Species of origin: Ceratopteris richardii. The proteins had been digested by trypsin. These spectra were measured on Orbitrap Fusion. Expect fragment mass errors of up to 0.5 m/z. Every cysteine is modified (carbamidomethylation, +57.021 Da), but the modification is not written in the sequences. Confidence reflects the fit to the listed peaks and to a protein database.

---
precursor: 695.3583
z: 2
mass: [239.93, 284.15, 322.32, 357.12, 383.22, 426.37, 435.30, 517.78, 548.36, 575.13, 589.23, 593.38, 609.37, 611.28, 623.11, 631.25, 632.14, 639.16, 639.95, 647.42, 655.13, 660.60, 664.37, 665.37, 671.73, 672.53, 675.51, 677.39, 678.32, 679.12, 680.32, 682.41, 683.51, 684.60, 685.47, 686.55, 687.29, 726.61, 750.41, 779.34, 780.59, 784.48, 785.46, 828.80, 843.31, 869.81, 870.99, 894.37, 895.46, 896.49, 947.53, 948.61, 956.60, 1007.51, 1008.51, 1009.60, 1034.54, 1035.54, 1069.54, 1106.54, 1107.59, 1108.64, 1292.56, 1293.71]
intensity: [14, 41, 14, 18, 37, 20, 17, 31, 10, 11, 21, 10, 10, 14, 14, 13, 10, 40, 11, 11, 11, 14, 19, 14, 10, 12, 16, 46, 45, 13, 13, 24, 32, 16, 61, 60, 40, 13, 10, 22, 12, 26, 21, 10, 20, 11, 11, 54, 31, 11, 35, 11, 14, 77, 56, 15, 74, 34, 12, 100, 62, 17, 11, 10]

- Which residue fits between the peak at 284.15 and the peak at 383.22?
  Gap: 99.07 | Match: valine (V) | Residue mass: 99.07

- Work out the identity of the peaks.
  [(664.37, "y5"), (779.34, "y6 +D"), (894.37, "y7 +D"), (1007.51, "y8 +I"), (1106.54, "y9 +V"), (1292.56, "y10 +W"), (284.15, "b2 +PW"), (383.22, "b3 +V"), (611.28, "b5 +ID"), (593.38, "b5-H2O"), (687.29, "parent-NH3++"), (895.46, "y7 isotope"), (1008.51, "y8 isotope"), (1107.59, "y9 isotope"), (1293.71, "y10 isotope")]

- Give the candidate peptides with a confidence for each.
  #1 PWVIDDLEQFK: 99%